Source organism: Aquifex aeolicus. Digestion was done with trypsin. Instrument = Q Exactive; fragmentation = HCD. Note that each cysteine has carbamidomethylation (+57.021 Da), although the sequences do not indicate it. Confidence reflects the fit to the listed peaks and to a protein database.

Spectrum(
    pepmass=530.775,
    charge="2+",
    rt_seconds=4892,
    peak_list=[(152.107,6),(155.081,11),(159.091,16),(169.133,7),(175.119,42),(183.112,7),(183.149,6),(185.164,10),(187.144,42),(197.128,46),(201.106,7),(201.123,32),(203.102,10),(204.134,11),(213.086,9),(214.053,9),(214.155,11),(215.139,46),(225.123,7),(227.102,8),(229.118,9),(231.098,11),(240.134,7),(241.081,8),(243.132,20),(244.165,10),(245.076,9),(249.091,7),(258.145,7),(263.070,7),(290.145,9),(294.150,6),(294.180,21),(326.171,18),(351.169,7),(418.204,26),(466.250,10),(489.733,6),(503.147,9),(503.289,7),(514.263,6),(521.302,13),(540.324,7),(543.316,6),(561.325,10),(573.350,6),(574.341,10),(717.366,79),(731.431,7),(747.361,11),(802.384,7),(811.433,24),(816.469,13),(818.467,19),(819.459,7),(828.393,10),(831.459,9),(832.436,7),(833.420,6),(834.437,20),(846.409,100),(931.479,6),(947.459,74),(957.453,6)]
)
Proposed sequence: ITEWLQDR
Estimated confidence: very high
Elemental formula: C47H73N13O15 | Calculated monoisotopic mass: 1059.5349 Da | Matched intensity: 53% | Backbone bonds with an ion: 6 of 7 | Source protein: Leucine--tRNA ligase subunit alpha (leuS, O66680) | Residues: 425-432 | Organism: Aquifex aeolicus | Precursor neutral mass: 1059.535 Da
Ion assignments: 159.091 is immonium W, 175.119 is y1+, 187.144 is a2+, 197.128 is b2-H2O+, 203.102 is internal TE-CO, 213.086 is internal TE-H2O, 215.139 is b2+, 231.098 is internal TE, 290.145 is y2+, 326.171 is b3-H2O+, 418.204 is y3+, 514.263 is y4-NH3+, 717.366 is y5+, 828.393 is y6-H2O+, 846.409 is y6+, 947.459 is y7+